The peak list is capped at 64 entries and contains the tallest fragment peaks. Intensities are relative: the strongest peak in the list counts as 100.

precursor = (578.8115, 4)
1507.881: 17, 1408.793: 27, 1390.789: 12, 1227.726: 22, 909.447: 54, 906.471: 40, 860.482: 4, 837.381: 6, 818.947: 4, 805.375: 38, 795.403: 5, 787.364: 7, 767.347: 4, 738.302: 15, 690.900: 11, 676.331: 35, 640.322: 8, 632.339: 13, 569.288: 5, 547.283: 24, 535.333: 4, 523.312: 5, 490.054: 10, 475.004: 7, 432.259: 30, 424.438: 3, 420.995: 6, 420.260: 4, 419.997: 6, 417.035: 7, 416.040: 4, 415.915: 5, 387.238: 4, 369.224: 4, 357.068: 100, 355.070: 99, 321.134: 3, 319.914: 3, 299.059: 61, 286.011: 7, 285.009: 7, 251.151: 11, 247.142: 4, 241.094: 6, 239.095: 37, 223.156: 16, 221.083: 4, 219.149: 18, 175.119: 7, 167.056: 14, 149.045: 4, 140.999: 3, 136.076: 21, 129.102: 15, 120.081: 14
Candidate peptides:
* KLAQLKPEHLSYVEEDGTVR	probable
Formula: C102H166N28O33; Bonds covered: 8 of 19; Measured neutral mass: 2311.217 Da
Ions assigned: {"y(7)": 805.375, "y(6)": 676.331, "y(4)": 432.259, "b(12)": 1408.793, "y(5)": 547.283, "b(11)-H2O": 1227.726, "imm Y": 136.076, "b(13)": 1507.881, "b(12)-H2O": 1390.789, "y(7)-H2O": 787.364, "y(1)": 175.119, "b(9)²⁺": 523.312, "b(11)³⁺": 415.915, "b(14)²⁺": 818.947}

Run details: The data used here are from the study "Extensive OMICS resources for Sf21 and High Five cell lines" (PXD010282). The study's record names Spodoptera frugiperda and Trichoplusia ni. Sample details: strain: High Five; material: cells; extract: tryptic peptides, high pH reversed-phase prefractionated; method: MaxQuant Andromeda peak list, HCD FTMS. The digest was prepared with trypsin. Where isotope peaks gave a fragment's charge, it was converted to its singly charged m/z.